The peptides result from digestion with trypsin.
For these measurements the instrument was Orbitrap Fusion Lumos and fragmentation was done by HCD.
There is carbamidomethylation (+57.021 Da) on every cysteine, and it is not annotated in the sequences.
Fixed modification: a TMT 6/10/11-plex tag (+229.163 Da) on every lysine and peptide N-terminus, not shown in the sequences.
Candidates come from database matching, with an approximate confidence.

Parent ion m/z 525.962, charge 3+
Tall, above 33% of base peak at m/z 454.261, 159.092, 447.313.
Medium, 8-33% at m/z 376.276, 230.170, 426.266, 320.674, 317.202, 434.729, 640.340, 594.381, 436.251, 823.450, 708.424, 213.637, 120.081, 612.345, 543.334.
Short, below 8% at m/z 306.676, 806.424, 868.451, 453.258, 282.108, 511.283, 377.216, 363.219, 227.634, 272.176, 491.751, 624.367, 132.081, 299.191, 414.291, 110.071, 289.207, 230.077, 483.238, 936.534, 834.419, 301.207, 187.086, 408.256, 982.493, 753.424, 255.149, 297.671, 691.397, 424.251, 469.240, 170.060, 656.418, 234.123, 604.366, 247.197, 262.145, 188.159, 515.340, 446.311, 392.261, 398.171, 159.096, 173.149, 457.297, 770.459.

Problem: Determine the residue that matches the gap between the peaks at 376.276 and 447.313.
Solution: Observed difference: 71.037. Matching residue: alanine (A). Residue mass: 71.037.

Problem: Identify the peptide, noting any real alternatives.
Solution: SHWLDNFAK
Match confidence: 99%

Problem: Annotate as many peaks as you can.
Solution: imm. H at 110.071, imm. F at 120.081, imm. W at 159.092, b2++ at 227.634, int. DN at 230.077, cleaved tag at 230.170, a1+ at 289.207, b1+ at 317.202, b3++ at 320.674, y1+ at 376.276, b4++ at 377.216, a2+ at 426.266, b5++ at 434.729, b2-H2O+ at 436.251, y2+ at 447.313, b2+ at 454.261, b6-NH3++ at 483.238, b6++ at 491.751, y3+ at 594.381, a3+ at 612.345, b3+ at 640.340, y4-NH3+ at 691.397, y4+ at 708.424, b4+ at 753.424, y5-NH3+ at 806.424, y5+ at 823.450, b5+ at 868.451, y6+ at 936.534, b6+ at 982.493

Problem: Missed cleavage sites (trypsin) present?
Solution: No, none.

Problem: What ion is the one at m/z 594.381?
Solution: m/z 594.381, ion y3+, the last 3 residues (FAK), charge 1+.

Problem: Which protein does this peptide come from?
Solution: Mitochondrial adenyl nucleotide antiporter SLC25A24 (SLC25A24, F6Q4L6), residues 508 to 516 (shared; other genes: 10).

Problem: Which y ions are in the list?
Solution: y1, y2, y3, y4, y5 and y6.